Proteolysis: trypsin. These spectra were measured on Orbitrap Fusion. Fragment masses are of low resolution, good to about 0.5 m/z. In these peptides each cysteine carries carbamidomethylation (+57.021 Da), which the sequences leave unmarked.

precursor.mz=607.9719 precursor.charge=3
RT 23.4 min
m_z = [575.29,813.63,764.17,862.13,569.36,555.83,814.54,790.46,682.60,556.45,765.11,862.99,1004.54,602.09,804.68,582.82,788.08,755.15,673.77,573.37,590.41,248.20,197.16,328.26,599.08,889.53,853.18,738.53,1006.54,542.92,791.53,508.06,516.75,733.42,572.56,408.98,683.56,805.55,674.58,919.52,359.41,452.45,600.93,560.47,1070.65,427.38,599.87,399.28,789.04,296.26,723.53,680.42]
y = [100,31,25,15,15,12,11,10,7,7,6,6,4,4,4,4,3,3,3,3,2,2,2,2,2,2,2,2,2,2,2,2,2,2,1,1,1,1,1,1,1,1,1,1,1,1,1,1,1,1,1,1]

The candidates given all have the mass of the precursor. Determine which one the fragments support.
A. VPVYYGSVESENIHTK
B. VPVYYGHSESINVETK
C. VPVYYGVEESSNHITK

Option B, VPVYYGHSESINVETK. Matched ions (b and y): 10 for A, 20 for B and 10 for C.

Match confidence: confident, 99%
Annotated peaks: b2 = 197.16; y2 = 248.20; y15-18^3 or y15-17^3 = 569.36; y5-17 = 573.37; y15^3 = 575.29; y5 = 590.41; precursor-18^3 = 602.09; y12^2 = 682.60; y13^2 = 764.17; b14^2 = 788.08; y7 = 790.46; y7 M+1 = 791.53; y14^2 = 813.63; y15-18^2 = 853.18; y15^2 = 862.13